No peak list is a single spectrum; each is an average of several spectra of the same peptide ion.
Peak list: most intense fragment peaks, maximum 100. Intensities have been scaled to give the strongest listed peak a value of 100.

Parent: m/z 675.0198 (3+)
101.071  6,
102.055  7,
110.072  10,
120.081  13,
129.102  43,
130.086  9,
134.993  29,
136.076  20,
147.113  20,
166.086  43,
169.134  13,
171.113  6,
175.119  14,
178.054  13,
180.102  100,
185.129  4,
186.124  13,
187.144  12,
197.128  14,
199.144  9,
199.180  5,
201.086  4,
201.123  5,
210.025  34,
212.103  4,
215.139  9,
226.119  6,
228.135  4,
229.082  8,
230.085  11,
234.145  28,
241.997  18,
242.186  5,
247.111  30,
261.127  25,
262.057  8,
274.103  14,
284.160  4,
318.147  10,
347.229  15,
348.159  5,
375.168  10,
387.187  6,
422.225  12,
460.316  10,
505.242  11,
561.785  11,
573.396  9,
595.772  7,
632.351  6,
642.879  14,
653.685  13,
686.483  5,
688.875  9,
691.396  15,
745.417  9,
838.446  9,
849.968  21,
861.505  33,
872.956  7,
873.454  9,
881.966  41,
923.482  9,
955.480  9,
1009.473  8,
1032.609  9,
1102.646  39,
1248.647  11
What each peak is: 147.11 (y1), 234.15 (y2), 347.23 (y3), 460.32 (y4), 573.40 (y5), 686.48 (y6), 1248.65 (y11), 688.88 (y12^2+), 745.42 (y13^2+), 838.45 (y15^2+), 881.97 (y16^2+), 955.48 (y17^2+), 261.13 (b2), 348.16 (b3), 595.77 (b11^2+), 129.10 (y1-18), 130.09 (y1-17), 849.97 (y16-64^2+), 872.96 (y16-18^2+), 873.45 (y16-17^2+), 923.48 (y17-64^2+), 197.13 (b2-64), 284.16 (b3-64), 653.69 (precursor-64^3+), 274.10 (SGE internal), 387.19 (SGEI internal), 101.07 (Imm-Q), 102.06 (Imm-E)
Interpretation: LM(+15.99)SGEIKGDQDM(+15.99)ILLLSK
Confidence: near certain, 99%
Could also be: none
Molecular formula: C86H151N21O30S2 | Explained intensity: 37% | Cleavages seen: 13 of 17 | Order taken from the database: G4-E5, G8-D11

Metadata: Source species: Escherichia coli. Fragmentation: HCD.